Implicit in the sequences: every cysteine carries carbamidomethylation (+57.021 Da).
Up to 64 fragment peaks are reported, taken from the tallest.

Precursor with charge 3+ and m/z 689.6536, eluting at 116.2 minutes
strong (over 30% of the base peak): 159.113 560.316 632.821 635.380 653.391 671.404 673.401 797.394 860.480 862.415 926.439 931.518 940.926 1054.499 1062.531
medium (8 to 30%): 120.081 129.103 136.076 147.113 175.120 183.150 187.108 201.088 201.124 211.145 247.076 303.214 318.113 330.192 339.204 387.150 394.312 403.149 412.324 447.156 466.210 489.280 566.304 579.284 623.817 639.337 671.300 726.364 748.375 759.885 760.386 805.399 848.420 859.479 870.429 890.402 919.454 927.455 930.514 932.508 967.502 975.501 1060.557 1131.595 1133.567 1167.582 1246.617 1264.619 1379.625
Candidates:
- SVTGEDVDMASLGGPETHHK	99%
Mass error: +0.7 ppm | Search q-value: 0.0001 | Order taken from the database: S1-V2, G4-V7, P15-H19
Labelled peaks: 147.113 -> y1; 748.375 -> y6; 805.399 -> y7; 862.415 -> y8; 975.501 -> y9; 1062.531 -> y10; 1133.567 -> y11; 1264.619 -> y12; 632.821 -> y12^2+; 1379.625 -> y13; 890.402 -> y17^2+; 940.926 -> y18^2+; 187.108 -> b2; 129.103 -> y1-18; 1246.617 -> y12-18; 159.113 -> a2; 318.113 -> internal-DMA; 403.149 -> internal-TGED

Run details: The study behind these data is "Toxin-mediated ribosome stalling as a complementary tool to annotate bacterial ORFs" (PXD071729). The specimen is from Mycobacterium tuberculosis H37Rv. The protease here was trypsin. The instrument was Orbitrap Eclipse.